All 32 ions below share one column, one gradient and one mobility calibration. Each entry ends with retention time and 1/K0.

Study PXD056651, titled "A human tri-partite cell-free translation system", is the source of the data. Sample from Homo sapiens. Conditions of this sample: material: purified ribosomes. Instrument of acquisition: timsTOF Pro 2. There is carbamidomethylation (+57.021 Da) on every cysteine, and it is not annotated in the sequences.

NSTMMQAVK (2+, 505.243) RT 25.5 min; 1/K0 = 0.820
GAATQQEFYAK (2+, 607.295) RT 26.9 min; 1/K0 = 0.910
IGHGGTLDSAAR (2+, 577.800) RT 14.5 min; 1/K0 = 0.880
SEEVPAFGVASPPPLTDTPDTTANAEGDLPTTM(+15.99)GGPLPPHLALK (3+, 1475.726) RT 101.7 min; 1/K0 = 1.214
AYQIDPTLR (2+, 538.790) RT 50.4 min; 1/K0 = 0.871
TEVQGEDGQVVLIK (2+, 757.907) RT 54.7 min; 1/K0 = 1.027
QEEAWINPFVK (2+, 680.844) RT 81.4 min; 1/K0 = 0.962
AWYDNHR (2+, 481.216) RT 20.0 min; 1/K0 = 0.810
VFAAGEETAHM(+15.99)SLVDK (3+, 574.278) RT 40.4 min; 1/K0 = 0.869
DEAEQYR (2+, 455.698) RT 11.8 min; 1/K0 = 0.781
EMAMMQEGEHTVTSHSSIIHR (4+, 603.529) RT 49.0 min; 1/K0 = 0.833
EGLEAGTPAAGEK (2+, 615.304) RT 25.8 min; 1/K0 = 0.874
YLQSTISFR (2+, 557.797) RT 56.6 min; 1/K0 = 0.872
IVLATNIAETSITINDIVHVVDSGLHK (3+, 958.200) RT 104.7 min; 1/K0 = 1.181
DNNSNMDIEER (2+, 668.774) RT 25.8 min; 1/K0 = 0.923
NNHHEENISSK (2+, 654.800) RT 7.4 min; 1/K0 = 0.946
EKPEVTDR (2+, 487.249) RT 9.2 min; 1/K0 = 0.807
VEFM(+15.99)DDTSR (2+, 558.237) RT 23.6 min; 1/K0 = 0.866
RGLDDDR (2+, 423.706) RT 8.9 min; 1/K0 = 0.751
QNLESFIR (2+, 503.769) RT 57.9 min; 1/K0 = 0.838
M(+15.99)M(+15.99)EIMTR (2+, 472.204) RT 19.6 min; 1/K0 = 0.833
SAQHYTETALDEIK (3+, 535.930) RT 45.6 min; 1/K0 = 0.800
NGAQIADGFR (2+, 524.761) RT 37.1 min; 1/K0 = 0.795
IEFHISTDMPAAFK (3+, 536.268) RT 79.9 min; 1/K0 = 0.814
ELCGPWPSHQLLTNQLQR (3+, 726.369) RT 73.4 min; 1/K0 = 0.898
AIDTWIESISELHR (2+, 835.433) RT 89.9 min; 1/K0 = 1.067
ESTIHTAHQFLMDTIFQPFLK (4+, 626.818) RT 103.9 min; 1/K0 = 0.888
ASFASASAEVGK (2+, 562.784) RT 32.3 min; 1/K0 = 0.875
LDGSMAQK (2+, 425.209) RT 13.1 min; 1/K0 = 0.736
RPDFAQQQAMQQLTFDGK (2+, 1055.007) RT 62.4 min; 1/K0 = 1.170
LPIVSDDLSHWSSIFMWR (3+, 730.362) RT 104.6 min; 1/K0 = 0.880
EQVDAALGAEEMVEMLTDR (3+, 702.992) RT 104.7 min; 1/K0 = 0.960